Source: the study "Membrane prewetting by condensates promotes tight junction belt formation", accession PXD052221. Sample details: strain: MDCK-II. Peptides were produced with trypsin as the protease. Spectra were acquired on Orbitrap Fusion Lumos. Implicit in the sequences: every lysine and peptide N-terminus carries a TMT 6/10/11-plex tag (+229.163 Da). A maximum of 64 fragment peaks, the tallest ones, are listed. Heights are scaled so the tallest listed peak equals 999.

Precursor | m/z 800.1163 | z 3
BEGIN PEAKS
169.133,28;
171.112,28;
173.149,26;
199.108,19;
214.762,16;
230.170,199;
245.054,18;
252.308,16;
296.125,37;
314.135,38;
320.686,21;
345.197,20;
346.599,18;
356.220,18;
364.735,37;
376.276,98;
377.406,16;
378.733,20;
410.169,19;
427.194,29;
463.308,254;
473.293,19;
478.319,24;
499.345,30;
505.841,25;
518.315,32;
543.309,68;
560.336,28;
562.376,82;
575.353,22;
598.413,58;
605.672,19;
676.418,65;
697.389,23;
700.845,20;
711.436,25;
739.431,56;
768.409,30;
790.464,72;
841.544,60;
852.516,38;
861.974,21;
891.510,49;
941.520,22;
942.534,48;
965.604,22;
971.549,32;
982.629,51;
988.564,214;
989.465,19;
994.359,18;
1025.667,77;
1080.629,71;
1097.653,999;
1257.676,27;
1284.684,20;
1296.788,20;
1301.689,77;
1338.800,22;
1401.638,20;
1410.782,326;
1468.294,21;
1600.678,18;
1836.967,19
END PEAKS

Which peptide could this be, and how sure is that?
SSRPVILDPTDPTNNVSK 99%

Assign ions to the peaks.
y1 = 376.276; y2 = 463.308; y3 = 562.376; y4 = 676.418; y5 = 790.464; y6 = 891.510; y7 = 988.564; y10 = 1301.689; b3 = 560.336; b5++ = 378.733; b7 = 982.629; b8 = 1097.653; b11 = 1410.782; b14++ = 861.974; b15 = 1836.967; b3-NH3 = 543.309; b4-NH3++ = 320.686; b5-NH3 = 739.431; b6-NH3 = 852.516; b7-NH3 = 965.604; b8-NH3 = 1080.629; internal PT-CO = 171.112; internal PT = 199.108; internal DPT-H2O = 296.125; internal DPT = 314.135; internal PTNN = 427.194; tag ion = 230.170

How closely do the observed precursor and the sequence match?
The theoretical m/z is 800.1163, which gives an error of +0.1 ppm.

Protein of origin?
2'-5' oligoadenylate synthase (OAS2, A0A8C0RU81), residues 286 to 303.

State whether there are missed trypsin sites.
None were missed.

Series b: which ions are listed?
b3, b5, b7, b8, b11, b14 and b15.